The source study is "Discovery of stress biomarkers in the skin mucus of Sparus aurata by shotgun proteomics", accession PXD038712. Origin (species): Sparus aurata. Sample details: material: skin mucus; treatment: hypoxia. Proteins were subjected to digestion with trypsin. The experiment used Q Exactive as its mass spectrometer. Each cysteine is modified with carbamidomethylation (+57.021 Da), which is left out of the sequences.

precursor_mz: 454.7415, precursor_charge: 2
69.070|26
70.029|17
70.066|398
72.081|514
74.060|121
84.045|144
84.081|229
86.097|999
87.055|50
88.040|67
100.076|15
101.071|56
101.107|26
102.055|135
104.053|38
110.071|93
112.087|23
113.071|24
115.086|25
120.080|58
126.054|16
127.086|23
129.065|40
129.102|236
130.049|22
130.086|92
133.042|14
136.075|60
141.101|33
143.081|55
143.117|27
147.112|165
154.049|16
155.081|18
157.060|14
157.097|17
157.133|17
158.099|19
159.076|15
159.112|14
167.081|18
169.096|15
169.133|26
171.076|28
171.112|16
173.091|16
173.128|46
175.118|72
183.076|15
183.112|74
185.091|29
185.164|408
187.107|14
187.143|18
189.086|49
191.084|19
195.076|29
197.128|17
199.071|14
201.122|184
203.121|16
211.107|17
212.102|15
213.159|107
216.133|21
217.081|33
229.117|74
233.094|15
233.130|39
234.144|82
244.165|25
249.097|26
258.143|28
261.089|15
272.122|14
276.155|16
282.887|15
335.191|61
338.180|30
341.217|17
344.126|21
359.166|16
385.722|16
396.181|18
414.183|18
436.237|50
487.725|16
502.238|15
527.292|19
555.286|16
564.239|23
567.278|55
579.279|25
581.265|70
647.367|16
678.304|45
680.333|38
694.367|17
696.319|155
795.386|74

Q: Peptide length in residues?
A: It contains 8 residues.

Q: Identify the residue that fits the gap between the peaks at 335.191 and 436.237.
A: Here the gap is 101.046, a match for threonine (T) with its residue mass of 101.048.

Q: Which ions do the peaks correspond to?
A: 147.112 = y1 +K | 234.144 = y2 +S | 335.191 = y3 +T | 436.237 = y4 +T | 567.278 = y5 +M | 696.319 = y6 +E | 795.386 = y7 +V | 213.159 = b2 +IV | 129.102 = y1-H2O | 130.086 = y1-NH3 | 216.133 = y2-H2O | 678.304 = y6-H2O | 185.164 = a2 | 171.076 = int. TS-H2O | 189.086 = int. TS | 201.122 = int. VE-CO | 211.107 = int. VE-H2O | 229.117 = int. VE | 233.094 = int. MT | 261.089 = int. EM | 72.081 = Imm-V | 74.060 = Imm-T | 84.045 = Imm-E-H2O | 84.081 = Imm-K-NH3 | 86.097 = Imm-L/I | 101.107 = Imm-K | 102.055 = Imm-E | 104.053 = Imm-M

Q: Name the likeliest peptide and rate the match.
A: IVEMTTSK
Assignment confidence: 99%